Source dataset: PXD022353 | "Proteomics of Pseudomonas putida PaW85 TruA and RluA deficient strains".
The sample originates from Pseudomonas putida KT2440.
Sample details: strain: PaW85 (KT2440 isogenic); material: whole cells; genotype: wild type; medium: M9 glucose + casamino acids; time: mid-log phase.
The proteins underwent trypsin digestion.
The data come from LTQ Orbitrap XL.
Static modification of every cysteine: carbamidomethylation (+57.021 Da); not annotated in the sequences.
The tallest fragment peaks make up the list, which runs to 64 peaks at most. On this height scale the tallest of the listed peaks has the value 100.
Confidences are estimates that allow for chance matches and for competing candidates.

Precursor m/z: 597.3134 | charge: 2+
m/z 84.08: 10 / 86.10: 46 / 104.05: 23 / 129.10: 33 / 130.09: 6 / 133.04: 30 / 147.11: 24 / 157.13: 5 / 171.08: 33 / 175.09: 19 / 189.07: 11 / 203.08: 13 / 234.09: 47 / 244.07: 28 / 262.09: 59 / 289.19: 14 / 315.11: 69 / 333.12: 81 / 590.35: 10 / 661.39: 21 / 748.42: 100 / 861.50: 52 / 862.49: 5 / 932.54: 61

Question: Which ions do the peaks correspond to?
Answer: imm. K-NH3 84.08, imm. L/I 86.10, y1-H2O 129.10, y1-NH3 130.09, a1 133.04, y1 147.11, a2 234.09, b2-H2O 244.07, b2 262.09, y3 289.19, b3-H2O 315.11, b3 333.12, y6 590.35, y7 661.39, y8 748.42, y9 861.50, y10 932.54

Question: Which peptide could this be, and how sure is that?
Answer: CTALSASTIAAK
P(correct): 99%

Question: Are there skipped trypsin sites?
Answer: No, none.

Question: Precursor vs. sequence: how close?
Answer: Calc. m/z 597.3134, error +0.1 ppm.

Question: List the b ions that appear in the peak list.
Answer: b2 and b3.